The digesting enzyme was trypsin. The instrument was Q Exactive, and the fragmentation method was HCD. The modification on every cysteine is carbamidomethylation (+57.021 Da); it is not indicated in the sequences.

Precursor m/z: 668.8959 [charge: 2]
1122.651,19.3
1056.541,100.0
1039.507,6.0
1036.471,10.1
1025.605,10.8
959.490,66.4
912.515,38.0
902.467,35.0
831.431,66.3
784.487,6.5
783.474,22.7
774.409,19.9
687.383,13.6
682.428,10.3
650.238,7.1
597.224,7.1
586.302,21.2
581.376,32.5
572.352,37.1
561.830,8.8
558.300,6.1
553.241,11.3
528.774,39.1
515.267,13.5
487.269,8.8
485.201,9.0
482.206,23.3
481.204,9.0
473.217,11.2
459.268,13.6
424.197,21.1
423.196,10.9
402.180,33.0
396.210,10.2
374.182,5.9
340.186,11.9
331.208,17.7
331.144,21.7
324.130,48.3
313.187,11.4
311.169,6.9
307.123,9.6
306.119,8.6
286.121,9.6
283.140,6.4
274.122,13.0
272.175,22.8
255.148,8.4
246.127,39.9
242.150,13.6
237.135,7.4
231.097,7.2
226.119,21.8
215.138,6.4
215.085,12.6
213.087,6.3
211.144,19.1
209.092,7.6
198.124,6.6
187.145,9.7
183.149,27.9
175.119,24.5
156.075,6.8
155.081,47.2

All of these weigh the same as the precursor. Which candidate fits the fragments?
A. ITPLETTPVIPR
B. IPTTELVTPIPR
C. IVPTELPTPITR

ITPLETTPVIPR, candidate A. Matched b and y ions by option: 10 for A, 5 for B and 1 for C.

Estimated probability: 99%
Fragment assignments: y1 = 175.12, a2 = 187.15, b2 = 215.14, y2-NH3 = 255.15, y2 = 272.18, y10++ = 561.83, y5 = 581.38, y6 = 682.43, y7 = 783.47, y8 = 912.52, y9 = 1025.61, y10 = 1122.65